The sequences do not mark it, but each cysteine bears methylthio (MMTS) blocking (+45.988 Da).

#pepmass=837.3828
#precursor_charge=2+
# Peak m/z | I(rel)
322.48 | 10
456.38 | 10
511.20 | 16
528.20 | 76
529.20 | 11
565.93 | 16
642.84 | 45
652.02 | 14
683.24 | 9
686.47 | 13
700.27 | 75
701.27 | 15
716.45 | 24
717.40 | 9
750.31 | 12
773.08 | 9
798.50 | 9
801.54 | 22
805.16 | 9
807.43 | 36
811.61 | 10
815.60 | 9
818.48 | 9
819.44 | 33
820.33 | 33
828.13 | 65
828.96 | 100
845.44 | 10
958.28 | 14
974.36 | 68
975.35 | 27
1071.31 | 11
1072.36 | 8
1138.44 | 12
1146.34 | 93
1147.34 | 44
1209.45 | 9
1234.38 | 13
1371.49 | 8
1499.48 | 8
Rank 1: RAGAGDGDEELYHQR (confidence 99%)
PTMs: none
Precursor error: -2.6 ppm
Intensity explained: 62%
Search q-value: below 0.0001
Source protein: Lamin (BEMITA_LOCUS12440, A0A9P0F6I9)
Organism: Bemisia tabaci
Measured neutral mass: 1672.751 Da
Stretches of unproven order: R1-D6, G7-D8
What each peak is: {"b6-NH3": 511.20, "b6": 528.20, "b6 iso1": 529.20, "b8-NH3": 683.24, "b13++ or y12-H2O++": 686.47, "b8": 700.27, "b8 iso1": 701.27, "y5": 716.45, "y5 iso1": 717.40, "b14++ or y14-H2O++": 750.31, "parent-H2O++": 828.13, "y6": 845.44, "b10": 958.28, "y7": 974.36, "y7 iso1": 975.35, "b11": 1071.31, "b11 iso1": 1072.36, "y9": 1146.34, "y9 iso1": 1147.34, "b12": 1234.38, "b13": 1371.49, "b14": 1499.48}

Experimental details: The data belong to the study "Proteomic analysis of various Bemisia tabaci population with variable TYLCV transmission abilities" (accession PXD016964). Species of origin: Bemisia tabaci. Sample conditions: material: whole adult insects; medium: cotton seedlings. Enzymatic digestion was performed using trypsin. Mass spectrometer used: LTQ Orbitrap Velos. Fragments were measured at unit resolution, so match them within 0.5 m/z.